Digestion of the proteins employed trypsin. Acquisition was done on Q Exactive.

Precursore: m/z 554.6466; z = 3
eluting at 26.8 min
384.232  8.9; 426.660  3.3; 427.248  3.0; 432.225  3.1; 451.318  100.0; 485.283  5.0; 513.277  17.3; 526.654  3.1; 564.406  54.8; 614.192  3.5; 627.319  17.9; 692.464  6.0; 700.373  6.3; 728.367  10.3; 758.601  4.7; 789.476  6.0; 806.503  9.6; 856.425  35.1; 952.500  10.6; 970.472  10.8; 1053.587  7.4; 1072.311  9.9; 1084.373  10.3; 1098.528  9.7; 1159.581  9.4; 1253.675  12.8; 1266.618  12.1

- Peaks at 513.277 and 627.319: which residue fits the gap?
  A gap of 114.042 fits asparagine (N), residue mass 114.043.

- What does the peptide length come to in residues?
  Residues: 11.

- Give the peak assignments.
  451.318	y1 +K[+304.2071]
564.406	y2 +I
692.464	y3 +Q
806.503	y4 +N
384.232	b3 +RNL
513.277	b4 +E
627.319	b5 +N
728.367	b6 +T
856.425	b7 +Q
970.472	b8 +N
1098.528	b9 +Q
789.476	y4-17
485.283	a4
700.373	a6

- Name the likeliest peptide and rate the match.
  {"RNLENTQNQIK[+304.2071]": "99%"}

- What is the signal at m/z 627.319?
  The ion observed at m/z 627.319 is b5. It represents the first 5 residues (RNLEN), charge 1+.

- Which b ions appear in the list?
  b3, b4, b5, b6, b7, b8 and b9.

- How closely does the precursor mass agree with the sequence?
  Theoretical m/z = 554.6467, thus error = -0.1 ppm.

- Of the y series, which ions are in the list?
  y1, y2, y3 and y4.